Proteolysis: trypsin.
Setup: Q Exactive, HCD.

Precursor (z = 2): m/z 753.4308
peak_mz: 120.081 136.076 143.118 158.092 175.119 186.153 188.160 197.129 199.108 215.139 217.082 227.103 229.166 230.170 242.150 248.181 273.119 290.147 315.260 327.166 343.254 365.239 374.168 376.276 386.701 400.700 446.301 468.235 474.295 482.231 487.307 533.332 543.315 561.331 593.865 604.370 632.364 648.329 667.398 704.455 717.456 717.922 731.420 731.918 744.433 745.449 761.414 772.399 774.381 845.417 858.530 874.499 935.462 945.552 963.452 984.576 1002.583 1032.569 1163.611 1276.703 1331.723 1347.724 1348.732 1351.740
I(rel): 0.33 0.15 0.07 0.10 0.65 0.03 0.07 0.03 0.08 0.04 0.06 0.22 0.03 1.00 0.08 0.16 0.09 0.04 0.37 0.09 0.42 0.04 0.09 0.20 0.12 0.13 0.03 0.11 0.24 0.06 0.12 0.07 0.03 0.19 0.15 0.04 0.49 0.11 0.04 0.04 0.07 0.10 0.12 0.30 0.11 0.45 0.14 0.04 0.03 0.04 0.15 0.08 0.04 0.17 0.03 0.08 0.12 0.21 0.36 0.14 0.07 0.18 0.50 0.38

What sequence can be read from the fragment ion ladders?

A neutral mass of 1504.847 Da follows from the precursor at m/z 753.4308 with charge 2+.

The y ions, taken from the C-terminus, build up from water plus a proton (19.018):
y1 175.119: +156.101 = R
y2 290.147: +115.028 = D
y 648.329: +358.182 = an unresolved gap
y 761.414: +113.085 = L/I
y 874.499: +113.085 = L/I
y 1032.569: +158.070 = a gap, perhaps A + S, or G + T
y 1163.611: +131.042 = M
What remains between the final y ion and the whole peptide (MH+)? 342.24 = L/I with the terminal +229.16

Take a proton (1.007) as the start and read the b series from the N-terminus:
b1 343.254: +342.247 = L/I with the terminal +229.16
b2 474.295: +131.041 = M
b3 561.331: +87.036 = S
b4 632.364: +71.033 = A
b5 745.449: +113.085 = L/I
b6 858.530: +113.081 = L/I
b8 1002.583: +144.053 = a gap, perhaps G + S

Between the cleavages of b 1002.583 and y 290.147, by the precursor mass: 214.13 = a gap, perhaps L/I + T

Together the steps give [TMT6plex]-LMSALL[gap 144.053][gap 214.13]DR, with each open stretch written as its mass. L = Leu or Ile.

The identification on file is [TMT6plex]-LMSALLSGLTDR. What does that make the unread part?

144.053: SG, 144.053 by calculation
214.13: LT, 214.132 by calculation
Whole peptide: calculated 1504.849 Da, measured 1504.847.

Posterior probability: 0.99
Peak assignments:
mz,ion
158.09,y1-NH3
175.12,y1
197.13,int. LT-H2O
215.14,int. LT
217.08,int. TD
230.17,intact tag
273.12,y2-NH3
290.15,y2
315.26,a1
343.25,b1
374.17,y3-NH3
446.30,a2
474.30,b2
533.33,a3
543.32,b3-H2O
561.33,b3
604.37,a4
632.36,b4
648.33,y6
717.46,a5
744.43,p-H2O++
745.45,b5
761.41,y7
858.53,b6
874.50,y8
984.58,b8-H2O
1002.58,b8
1032.57,y10
1163.61,y11